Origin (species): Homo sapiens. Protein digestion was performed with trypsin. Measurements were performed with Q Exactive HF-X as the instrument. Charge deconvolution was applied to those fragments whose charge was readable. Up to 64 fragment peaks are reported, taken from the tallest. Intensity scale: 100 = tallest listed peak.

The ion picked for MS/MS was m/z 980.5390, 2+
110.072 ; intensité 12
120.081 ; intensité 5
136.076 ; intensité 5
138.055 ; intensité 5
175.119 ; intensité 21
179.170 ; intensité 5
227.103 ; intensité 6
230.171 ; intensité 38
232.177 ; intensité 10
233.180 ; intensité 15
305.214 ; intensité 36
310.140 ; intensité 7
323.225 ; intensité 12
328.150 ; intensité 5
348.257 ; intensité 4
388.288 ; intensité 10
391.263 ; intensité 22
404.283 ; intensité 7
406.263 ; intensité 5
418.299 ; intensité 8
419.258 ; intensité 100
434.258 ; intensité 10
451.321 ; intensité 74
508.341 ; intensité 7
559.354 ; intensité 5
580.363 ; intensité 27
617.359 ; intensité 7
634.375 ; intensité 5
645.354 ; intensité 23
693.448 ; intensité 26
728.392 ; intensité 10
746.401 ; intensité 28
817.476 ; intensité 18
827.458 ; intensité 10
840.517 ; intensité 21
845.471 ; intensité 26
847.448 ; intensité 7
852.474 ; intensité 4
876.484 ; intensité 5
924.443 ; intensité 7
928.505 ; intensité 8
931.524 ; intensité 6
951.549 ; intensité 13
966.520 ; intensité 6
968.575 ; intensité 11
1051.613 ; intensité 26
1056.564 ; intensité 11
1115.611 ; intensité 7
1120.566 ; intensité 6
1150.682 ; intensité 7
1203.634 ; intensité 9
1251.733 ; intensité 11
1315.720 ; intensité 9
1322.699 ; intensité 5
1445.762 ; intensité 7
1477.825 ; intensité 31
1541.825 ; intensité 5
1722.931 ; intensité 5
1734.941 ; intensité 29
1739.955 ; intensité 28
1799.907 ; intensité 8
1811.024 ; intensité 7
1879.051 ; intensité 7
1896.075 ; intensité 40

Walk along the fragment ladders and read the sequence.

Precursor m/z = 980.5390, charge = 2+, neutral mass = 1959.063 Da.

y series (read from the C-terminus; start 19.018, water plus a proton):
y1 451.321: +432.303 = K(+304.21)
y2 580.363: +129.042 = E
y3 693.448: +113.085 = L/I
y4 840.517: +147.069 = F
y5 968.575: +128.058 = Q
y6 1115.611: +147.036 = M(+15.99)
y8 1315.720: +200.109 = a gap that could be L/I + S, or T + V
y10 1541.825: +226.105 = a gap that could be E + P
Step from the final y ion to the whole peptide (MH+): 418.25 = N with the terminal +304.21

b ladder as read from the N-terminus, with a proton (1.007) as the base:
b1 419.258: +418.251 = N with the terminal +304.21
b3 645.354: +226.096 = a gap that could be E + P
b4 746.401: +101.047 = T
b5 845.471: +99.070 = V
b7 1120.566: +275.095 = a gap that could be M(+15.99) + Q

The steps fix (+304.21)-N<226.096>TVM(+15.99)QFLEK(+304.21), where a mass stands for residues that they leave open. Leu and Ile weigh the same, so both are written L.

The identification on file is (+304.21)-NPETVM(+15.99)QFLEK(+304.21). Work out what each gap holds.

226.096 = PE (calculated 226.095)
The peptide's calculated mass is 1959.063 Da.

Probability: 0.99
Matched peaks:
F immonium: 120.081
int. PE: 227.103
cleaved tag: 305.214
int. PET-H2O: 310.140
int. PET: 328.150
a1: 391.263
b1: 419.258
y1: 451.321
y2: 580.363
a3: 617.359
b3: 645.354
y3: 693.448
b4-H2O: 728.392
b4: 746.401
a5: 817.476
b5-H2O: 827.458
y4: 840.517
b5: 845.471
b6-CH4SO: 928.505
y5-NH3: 951.549
y5: 968.575
y6-CH4SO: 1051.613
b7-CH4SO: 1056.564
y6: 1115.611
b7: 1120.566
y7-CH4SO: 1150.682
b8-CH4SO: 1203.634
y8-CH4SO: 1251.733
y8: 1315.720
b10-CH4SO: 1445.762
y10-CH4SO: 1477.825
y10: 1541.825